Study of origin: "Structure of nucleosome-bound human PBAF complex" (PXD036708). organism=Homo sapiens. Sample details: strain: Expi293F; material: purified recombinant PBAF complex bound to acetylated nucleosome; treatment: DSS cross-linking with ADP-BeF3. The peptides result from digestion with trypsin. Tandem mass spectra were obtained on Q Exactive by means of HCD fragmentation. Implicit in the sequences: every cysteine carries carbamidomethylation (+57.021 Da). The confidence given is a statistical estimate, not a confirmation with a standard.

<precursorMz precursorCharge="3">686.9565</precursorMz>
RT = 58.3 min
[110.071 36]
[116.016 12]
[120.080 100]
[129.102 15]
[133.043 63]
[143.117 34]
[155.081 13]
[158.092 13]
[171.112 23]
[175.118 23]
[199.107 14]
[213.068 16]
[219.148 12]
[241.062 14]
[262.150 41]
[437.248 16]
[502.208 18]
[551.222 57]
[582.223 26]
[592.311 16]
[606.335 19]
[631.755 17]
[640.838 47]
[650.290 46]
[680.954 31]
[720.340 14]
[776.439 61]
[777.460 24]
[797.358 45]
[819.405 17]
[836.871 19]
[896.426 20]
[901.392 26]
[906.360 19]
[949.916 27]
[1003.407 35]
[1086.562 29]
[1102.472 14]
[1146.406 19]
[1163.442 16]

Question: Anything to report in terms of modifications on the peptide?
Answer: No, there is none to report.

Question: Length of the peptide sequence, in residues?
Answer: 16 amino acid residues.

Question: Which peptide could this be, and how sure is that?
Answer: CPENFRDEDVFVCESR
Est. probability: 99%
Not ruled out: none in contention

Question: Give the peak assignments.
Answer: 175.118 (y1); 262.150 (y2); 551.222 (y4); 650.290 (y5); 797.358 (y6); 896.426 (y7); 836.871 (y13++); 901.392 (y14++); 949.916 (y15++); 1163.442 (b9); 582.223 (b9++); 631.755 (b10++); 158.092 (y1-NH3); 1146.406 (b9-NH3); 133.043 (a1); 680.954 (precursor-H2O+++); 120.080 (Imm-F)

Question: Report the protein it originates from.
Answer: Protein polybromo-1 (PBRM1, Q86U86), residues 1047 to 1062.

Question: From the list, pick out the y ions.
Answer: y1, y2, y4, y5, y6, y7, y13, y14 and y15.

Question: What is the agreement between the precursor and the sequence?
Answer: The expected m/z is 686.9597, making the error -4.6 ppm.